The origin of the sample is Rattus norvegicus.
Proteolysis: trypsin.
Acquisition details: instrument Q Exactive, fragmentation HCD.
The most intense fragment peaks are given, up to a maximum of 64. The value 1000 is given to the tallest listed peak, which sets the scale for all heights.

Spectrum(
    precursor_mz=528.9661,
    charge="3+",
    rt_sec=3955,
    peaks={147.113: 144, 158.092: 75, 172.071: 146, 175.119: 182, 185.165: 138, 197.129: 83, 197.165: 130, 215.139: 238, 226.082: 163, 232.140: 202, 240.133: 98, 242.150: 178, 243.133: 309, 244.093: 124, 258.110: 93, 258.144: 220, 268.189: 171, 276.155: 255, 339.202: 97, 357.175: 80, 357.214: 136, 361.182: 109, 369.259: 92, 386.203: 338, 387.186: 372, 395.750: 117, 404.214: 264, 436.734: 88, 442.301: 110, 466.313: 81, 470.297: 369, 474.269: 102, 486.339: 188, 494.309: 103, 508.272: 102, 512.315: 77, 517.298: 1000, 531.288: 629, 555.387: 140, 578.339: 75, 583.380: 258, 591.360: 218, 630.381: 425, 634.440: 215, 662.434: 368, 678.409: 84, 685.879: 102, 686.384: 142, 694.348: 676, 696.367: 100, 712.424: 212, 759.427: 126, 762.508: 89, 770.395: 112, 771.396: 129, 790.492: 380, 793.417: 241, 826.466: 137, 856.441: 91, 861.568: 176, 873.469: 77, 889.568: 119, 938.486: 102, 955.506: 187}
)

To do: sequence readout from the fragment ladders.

Given a precursor m/z of 528.9661 and a charge of 3+, the neutral mass equals 1583.876 Da.

The y ions, taken from the C-terminus, build up from water plus a proton (19.018):
y1 147.113: +128.095 = K
y2 276.155: +129.042 = E
y3 404.214: +128.059 = Q
y4 517.298: +113.084 = L/I
y5 630.381: +113.083 = L/I
y6 759.427: +129.046 = E
y7 873.469: +114.042 = N
End of the y ladder to MH+: 711.41 = a gap of unknown composition

Start at 1.007 (a proton) and follow the b series from the N-terminus:
b ion 357.214: +356.207 = a gap of unknown composition
b ion 470.297: +113.083 = L/I
b ion 583.380: +113.083 = L/I
b ion 712.424: +129.044 = E
b ion 826.466: +114.042 = N
b ion 955.506: +129.040 = E

The steps fix [gap 356.207]LLENELLQEK, where a mass stands for residues that they leave open. Each L may be isoleucine.

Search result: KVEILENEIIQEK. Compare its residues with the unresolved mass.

356.207 = KVE (calculated 356.206)
Whole peptide: calculated 1583.877 Da, measured 1583.876.

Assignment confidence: secure
Labelled peaks: 147.113 is y1 +K; 276.155 is y2 +E; 404.214 is y3 +Q; 517.298 is y4 +I; 630.381 is y5 +I; 759.427 is y6 +E; 873.469 is y7 +N; 357.214 is b3 +KVE; 470.297 is b4 +I; 583.380 is b5 +L; 712.424 is b6 +E; 826.466 is b7 +N; 955.506 is b8 +E; 258.144 is y2-18; 386.203 is y3-18; 387.186 is y3-17; 856.441 is y7-17; 339.202 is b3-18; 938.486 is b8-17; 442.301 is a4; 555.387 is a5; 357.175 is int. LEN